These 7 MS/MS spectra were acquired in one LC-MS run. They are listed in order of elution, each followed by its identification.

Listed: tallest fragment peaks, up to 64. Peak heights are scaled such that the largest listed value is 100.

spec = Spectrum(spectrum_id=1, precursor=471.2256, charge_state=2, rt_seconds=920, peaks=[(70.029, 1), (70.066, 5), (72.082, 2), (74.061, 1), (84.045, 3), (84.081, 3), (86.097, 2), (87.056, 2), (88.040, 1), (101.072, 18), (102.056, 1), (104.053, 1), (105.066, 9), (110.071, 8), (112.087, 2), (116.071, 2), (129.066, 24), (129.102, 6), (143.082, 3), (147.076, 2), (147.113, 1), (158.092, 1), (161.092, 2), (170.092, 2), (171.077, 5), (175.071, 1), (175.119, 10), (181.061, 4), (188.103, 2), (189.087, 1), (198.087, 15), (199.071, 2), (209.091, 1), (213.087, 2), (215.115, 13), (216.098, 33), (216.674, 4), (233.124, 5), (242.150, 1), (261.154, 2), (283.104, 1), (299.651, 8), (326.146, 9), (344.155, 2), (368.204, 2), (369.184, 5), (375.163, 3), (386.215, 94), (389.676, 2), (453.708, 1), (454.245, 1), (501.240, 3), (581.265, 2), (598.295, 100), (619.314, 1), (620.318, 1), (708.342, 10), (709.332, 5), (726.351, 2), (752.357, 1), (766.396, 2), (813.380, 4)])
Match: GASQPDPNR, almost certain
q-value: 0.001 | Precursor neutral mass: 940.437 Da | Stretches of unproven order: G1-A2, P7-N8
Annotation: 175.119 (y1); 386.215 (y3); 501.240 (y4); 598.295 (y5); 299.651 (y5++); 726.351 (y6); 813.380 (y7); 129.066 (b2); 216.098 (b3); 344.155 (b4); 158.092 (y1-NH3); 368.204 (y3-H2O); 369.184 (y3-NH3); 581.265 (y5-NH3); 708.342 (y6-H2O); 709.332 (y6-NH3); 198.087 (b3-H2O); 326.146 (b4-H2O); 101.072 (a2); 188.103 (a3); 213.087 (internal PD); 70.066 (immonium P); 84.045 (immonium Q-NH3); 87.056 (immonium N); 88.040 (immonium D); 112.087 (immonium R-NH3)

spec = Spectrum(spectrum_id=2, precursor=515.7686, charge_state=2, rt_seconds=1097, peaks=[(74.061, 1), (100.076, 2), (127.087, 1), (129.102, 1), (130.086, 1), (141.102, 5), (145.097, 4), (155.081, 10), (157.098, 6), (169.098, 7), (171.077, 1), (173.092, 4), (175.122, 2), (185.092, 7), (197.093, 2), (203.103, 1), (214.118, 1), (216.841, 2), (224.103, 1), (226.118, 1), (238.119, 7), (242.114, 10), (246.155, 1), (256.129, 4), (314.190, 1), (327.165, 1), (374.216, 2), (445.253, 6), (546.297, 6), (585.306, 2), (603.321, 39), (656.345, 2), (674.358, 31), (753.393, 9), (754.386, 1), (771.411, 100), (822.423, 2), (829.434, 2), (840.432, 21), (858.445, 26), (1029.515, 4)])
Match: ATSPAGTAQAR, almost certain
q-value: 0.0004 | Precursor neutral mass: 1029.523 Da | Stretches of unproven order: A1-T2
Annotation: 175.122 (y1); 246.155 (y2); 374.216 (y3); 445.253 (y4); 546.297 (y5); 603.321 (y6); 674.358 (y7); 771.411 (y8); 858.445 (y9); 173.092 (b2); 585.306 (y6-H2O); 656.345 (y7-H2O); 753.393 (y8-H2O); 754.386 (y8-NH3); 840.432 (y9-H2O); 155.081 (b2-H2O); 242.114 (b3-H2O); 145.097 (a2); 141.102 (internal PA-CO); 157.098 (internal SP-CO); 169.098 (internal PA); 185.092 (internal SP); 226.118 (internal PAG); 238.119 (internal SPA-H2O); 256.129 (internal SPA); 327.165 (internal PAGT); 74.061 (immonium T)

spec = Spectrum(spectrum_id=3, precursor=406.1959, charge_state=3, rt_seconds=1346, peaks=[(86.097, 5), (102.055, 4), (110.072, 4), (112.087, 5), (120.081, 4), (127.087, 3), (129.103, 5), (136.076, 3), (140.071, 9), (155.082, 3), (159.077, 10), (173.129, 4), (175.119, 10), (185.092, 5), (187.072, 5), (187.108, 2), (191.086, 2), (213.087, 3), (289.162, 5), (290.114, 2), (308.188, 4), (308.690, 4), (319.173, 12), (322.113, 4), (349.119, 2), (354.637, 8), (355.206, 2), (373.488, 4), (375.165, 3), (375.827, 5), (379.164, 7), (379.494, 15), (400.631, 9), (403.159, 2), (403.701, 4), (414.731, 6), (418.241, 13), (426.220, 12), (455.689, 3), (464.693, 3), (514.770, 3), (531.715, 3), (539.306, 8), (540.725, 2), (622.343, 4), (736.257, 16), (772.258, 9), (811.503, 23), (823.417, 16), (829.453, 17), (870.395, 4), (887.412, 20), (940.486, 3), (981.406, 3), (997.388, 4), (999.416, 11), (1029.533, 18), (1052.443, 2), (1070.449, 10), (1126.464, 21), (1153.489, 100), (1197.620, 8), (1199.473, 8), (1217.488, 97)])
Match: ETVSNM(ox)IHNR, highly likely
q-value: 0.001 | Precursor neutral mass: 1215.566 Da | Stretches of unproven order: E1-V3, S4-M6
Annotation: 175.119 (y1); 289.162 (y2); 426.220 (y3); 539.306 (y4); 887.412 (y7); 622.343 (y5-CH4SO); 823.417 (y7-CH4SO); 870.395 (y7-NH3); 213.087 (b2-H2O); 102.055 (a1); 86.097 (immonium L/I); 110.072 (immonium H); 112.087 (immonium R-NH3)

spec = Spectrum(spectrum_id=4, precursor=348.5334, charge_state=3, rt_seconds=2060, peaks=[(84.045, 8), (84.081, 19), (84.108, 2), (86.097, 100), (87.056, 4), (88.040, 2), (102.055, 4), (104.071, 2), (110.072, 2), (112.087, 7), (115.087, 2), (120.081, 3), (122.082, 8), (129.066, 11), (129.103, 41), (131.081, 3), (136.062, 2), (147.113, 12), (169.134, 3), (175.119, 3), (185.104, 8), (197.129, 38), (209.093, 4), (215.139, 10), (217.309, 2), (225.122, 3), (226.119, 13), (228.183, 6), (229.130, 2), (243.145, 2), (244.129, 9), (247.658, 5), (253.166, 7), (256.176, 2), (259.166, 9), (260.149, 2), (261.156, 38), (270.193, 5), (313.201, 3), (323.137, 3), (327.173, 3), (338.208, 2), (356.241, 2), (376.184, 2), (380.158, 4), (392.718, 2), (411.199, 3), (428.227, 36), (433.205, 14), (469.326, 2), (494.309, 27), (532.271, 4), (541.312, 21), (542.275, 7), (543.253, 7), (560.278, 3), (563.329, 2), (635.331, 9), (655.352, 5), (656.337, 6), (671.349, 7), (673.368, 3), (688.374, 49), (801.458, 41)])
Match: EIIRVGDNK, almost certain
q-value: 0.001 | Precursor neutral mass: 1042.578 Da | Stretches of unproven order: E1-I2
Annotation: 147.113 (y1); 261.156 (y2); 131.081 (y2++); 376.184 (y3); 433.205 (y4); 532.271 (y5); 688.374 (y6); 801.458 (y7); 129.103 (y1-H2O); 243.145 (y2-H2O); 244.129 (y2-NH3); 671.349 (y6-NH3); 392.718 (y7-NH3++); 225.122 (b2-H2O); 338.208 (b3-H2O); 494.309 (b4-H2O); 247.658 (b4-H2O++); 102.055 (a1); 215.139 (a2); 228.183 (internal RV-CO); 256.176 (internal RV); 270.193 (internal IR); 313.201 (internal RVG); 428.227 (internal RVGD); 84.045 (immonium E-H2O); 84.081 (immonium K-NH3); 86.097 (immonium L/I); 87.056 (immonium N); 88.040 (immonium D); 112.087 (immonium R-NH3)

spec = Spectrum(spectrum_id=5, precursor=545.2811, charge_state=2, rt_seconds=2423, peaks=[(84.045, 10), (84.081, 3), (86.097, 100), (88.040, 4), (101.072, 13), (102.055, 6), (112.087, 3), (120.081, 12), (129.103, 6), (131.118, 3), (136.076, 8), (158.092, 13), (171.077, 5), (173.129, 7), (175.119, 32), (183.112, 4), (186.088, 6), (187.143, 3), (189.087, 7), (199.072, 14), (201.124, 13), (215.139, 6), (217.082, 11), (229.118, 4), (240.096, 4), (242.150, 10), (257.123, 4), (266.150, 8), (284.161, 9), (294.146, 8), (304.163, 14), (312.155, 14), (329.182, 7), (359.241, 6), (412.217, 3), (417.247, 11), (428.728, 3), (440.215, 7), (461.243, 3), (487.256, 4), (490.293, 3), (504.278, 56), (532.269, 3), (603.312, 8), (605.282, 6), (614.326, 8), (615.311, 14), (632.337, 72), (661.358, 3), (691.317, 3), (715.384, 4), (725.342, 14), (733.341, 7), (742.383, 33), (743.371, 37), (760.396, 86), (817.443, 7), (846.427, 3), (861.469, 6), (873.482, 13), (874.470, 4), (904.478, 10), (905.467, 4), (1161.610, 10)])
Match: ESLREQAEK, highly likely
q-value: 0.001 | Precursor neutral mass: 1088.548 Da | Stretches of unproven order: E1-S2, R4-E5, A7-K9
Annotation: 760.396 (y6); 873.482 (y7); 217.082 (b2); 615.311 (b5); 743.371 (b6); 129.103 (y1-H2O); 329.182 (y3-H2O); 742.383 (y6-H2O); 428.728 (y7-NH3++); 199.072 (b2-H2O); 312.155 (b3-H2O); 102.055 (a1); 189.087 (a2); 173.129 (internal SL-CO); 183.112 (internal SL-H2O); 201.124 (internal SL); 84.045 (immonium E-H2O); 84.081 (immonium K-NH3); 86.097 (immonium L/I); 101.072 (immonium Q); 112.087 (immonium R-NH3)

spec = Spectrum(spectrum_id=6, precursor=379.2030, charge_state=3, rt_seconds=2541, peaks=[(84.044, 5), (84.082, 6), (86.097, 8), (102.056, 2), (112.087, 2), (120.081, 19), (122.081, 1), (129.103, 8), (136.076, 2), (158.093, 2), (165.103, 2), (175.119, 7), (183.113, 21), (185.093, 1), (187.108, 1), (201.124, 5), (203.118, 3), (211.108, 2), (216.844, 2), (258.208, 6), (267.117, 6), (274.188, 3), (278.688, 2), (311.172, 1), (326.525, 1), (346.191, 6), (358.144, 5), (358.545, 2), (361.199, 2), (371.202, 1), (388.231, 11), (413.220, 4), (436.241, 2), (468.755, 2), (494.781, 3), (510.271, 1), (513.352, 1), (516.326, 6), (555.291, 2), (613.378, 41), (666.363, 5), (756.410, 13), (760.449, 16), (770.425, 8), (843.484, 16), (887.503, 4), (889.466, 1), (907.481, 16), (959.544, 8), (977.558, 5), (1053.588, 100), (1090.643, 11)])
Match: EVM(ox)FPKNVR, almost certain
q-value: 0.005 | Precursor neutral mass: 1134.587 Da | Stretches of unproven order: E1-V2
Annotation: 175.119 (y1); 274.188 (y2); 388.231 (y3); 516.326 (y4); 613.378 (y5); 760.449 (y6); 907.481 (y7); 158.093 (y1-NH3); 371.202 (y3-NH3); 843.484 (y7-CH4SO); 211.108 (b2-H2O); 358.144 (b3-H2O); 102.056 (a1); 201.124 (a2); 84.044 (immonium E-H2O); 84.082 (immonium K-NH3); 112.087 (immonium R-NH3); 120.081 (immonium F)

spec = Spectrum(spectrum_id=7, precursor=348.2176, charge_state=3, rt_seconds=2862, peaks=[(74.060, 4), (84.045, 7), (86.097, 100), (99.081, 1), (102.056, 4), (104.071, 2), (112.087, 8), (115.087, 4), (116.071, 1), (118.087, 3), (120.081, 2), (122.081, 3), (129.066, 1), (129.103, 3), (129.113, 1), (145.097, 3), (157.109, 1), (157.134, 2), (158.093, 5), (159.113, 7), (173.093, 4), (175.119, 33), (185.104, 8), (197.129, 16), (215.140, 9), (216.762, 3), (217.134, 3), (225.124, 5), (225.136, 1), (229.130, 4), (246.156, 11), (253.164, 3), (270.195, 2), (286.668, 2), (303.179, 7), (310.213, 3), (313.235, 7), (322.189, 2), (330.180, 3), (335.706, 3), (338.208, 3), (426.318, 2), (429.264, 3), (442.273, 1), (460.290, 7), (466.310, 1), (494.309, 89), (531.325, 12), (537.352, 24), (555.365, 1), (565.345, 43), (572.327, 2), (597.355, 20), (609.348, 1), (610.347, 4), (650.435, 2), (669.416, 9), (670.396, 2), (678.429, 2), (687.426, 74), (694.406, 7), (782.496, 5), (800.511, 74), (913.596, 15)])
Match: ELIRAITAR, almost certain
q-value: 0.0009 | Precursor neutral mass: 1041.631 Da | Stretches of unproven order: I6-T7
Annotation: 175.119 (y1); 246.156 (y2); 460.290 (y4); 531.325 (y5); 687.426 (y6); 800.511 (y7); 913.596 (y8); 157.109 (y1-H2O); 158.093 (y1-NH3); 229.130 (y2-NH3); 330.180 (y3-NH3); 442.273 (y4-H2O); 669.416 (y6-H2O); 670.396 (y6-NH3); 335.706 (y6-NH3++); 782.496 (y7-H2O); 225.124 (b2-H2O); 338.208 (b3-H2O); 494.309 (b4-H2O); 565.345 (b5-H2O); 678.429 (b6-H2O); 102.056 (a1); 215.140 (a2); 145.097 (internal TA-CO); 173.093 (internal TA); 270.195 (internal IR); 74.060 (immonium T); 84.045 (immonium E-H2O); 86.097 (immonium L/I); 112.087 (immonium R-NH3); 129.113 (immonium R)

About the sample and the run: Origin (species): Homo sapiens. Conditions of this sample: extract: MHC class I immunoprecipitated peptides. Note that the peptides were measured with no protease digestion. The spectra were recorded on orbitrap.